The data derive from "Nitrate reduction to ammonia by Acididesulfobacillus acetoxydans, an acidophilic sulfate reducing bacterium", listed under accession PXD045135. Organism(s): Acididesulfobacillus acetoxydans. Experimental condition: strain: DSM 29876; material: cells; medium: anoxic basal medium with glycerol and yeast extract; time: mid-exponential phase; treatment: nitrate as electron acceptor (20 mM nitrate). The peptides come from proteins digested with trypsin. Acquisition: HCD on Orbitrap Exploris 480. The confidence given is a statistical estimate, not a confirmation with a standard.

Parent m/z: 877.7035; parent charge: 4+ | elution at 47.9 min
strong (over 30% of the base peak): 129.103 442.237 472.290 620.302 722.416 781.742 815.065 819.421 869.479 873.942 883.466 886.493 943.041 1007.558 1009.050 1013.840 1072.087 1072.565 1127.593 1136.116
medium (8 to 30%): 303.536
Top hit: LGENYAQFNSIQEELETVIAAIREKQGSNQK
Estimated confidence: weak, 60%
Measured neutral mass: 3506.785 Da
Fragment matches:
mz,ion
129.103,y1-H2O+
886.493,y16++
943.041,y17++
1007.558,y18++
1072.087,y19++
1127.593,y20-NH3++
1136.116,y20++